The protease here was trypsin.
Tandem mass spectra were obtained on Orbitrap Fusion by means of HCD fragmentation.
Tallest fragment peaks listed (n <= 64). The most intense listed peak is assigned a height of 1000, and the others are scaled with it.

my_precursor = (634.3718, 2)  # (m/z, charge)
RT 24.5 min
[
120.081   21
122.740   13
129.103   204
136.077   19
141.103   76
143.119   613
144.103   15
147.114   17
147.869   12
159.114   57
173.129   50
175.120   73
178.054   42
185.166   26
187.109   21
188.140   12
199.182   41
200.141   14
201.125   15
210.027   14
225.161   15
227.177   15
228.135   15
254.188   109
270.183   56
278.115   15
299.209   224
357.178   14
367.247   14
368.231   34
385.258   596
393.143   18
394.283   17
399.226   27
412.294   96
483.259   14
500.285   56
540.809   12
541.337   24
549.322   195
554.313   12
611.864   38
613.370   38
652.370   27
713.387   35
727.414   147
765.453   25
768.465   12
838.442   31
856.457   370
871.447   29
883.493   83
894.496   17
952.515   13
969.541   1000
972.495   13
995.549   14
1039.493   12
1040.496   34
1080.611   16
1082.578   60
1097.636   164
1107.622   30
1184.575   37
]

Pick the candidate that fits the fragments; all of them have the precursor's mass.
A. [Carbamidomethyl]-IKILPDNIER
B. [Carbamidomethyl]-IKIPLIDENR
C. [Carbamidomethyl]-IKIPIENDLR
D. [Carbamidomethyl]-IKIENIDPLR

D fits best. The matched b and y ions number 7 for A, 7 for B, 7 for C and 14 for D.

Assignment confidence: 0.85
Matched peaks:
* 175.120 = y_1
* 385.258 = y_3
* 500.285 = y_4
* 613.370 = y_5
* 727.414 = y_6
* 856.457 = y_7
* 969.541 = y_8
* 1097.636 = y_9
* 549.322 = y_9++
* 299.209 = b_2
* 412.294 = b_3
* 541.337 = b_4
* 768.465 = b_6
* 883.493 = b_7
* 367.247 = y_3-H2O
* 368.231 = y_3-NH3
* 483.259 = y_4-NH3
* 838.442 = y_7-H2O
* 952.515 = y_8-NH3
* 1080.611 = y_9-NH3
* 540.809 = y_9-NH3++
* 394.283 = b_3-H2O
* 143.119 = a_1
* 200.141 = internal NI-CO
* 228.135 = internal NI
* 357.178 = internal IEN